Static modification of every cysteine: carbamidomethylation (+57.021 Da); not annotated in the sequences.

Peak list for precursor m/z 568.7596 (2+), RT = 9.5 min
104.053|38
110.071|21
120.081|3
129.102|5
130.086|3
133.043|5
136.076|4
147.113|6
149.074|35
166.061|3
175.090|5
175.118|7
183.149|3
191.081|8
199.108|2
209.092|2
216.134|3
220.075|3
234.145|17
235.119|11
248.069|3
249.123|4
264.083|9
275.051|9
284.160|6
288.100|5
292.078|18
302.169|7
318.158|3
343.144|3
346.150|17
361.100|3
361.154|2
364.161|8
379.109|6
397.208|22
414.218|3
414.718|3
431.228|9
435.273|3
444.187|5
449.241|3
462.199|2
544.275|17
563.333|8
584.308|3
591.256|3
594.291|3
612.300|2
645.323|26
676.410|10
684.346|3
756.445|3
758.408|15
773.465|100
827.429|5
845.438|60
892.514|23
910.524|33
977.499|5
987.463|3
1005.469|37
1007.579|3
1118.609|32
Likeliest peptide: MCSLTFYSK [very strong, 99%]
Modified residues: only the fixed ones
Share of listed intensity explained: 47%
Bond coverage: 8 of 8
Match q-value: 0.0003
Neutral mass: 1135.505 Da
Peaks accounted for:
m/z 147.113: y1
m/z 234.145: y2
m/z 397.208: y3
m/z 544.275: y4
m/z 645.323: y5
m/z 758.408: y6
m/z 845.438: y7
m/z 1005.469: y8
m/z 292.078: b2
m/z 379.109: b3
m/z 129.102: y1-H2O
m/z 130.086: y1-NH3
m/z 216.134: y2-H2O
m/z 827.429: y7-H2O
m/z 414.218: y7-H2O^2
m/z 987.463: y8-H2O
m/z 361.100: b3-H2O
m/z 264.083: a2
m/z 220.075: int. CS-CO
m/z 248.069: int. CS
m/z 249.123: int. TF
m/z 284.160: int. SLT-H2O
m/z 302.169: int. SLT
m/z 343.144: int. CSL-H2O
m/z 361.154: int. CSL
m/z 449.241: int. SLTF
m/z 462.199: int. CSLT
m/z 104.053: M immonium
m/z 120.081: F immonium
m/z 133.043: C(cam) immonium
m/z 136.076: Y immonium
m/z 414.718: y7-H2O^2 iso1

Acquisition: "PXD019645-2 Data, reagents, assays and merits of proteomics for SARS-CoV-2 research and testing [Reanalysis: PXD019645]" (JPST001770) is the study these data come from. The digest was prepared with trypsin. Instrument of acquisition: Orbitrap Fusion Lumos.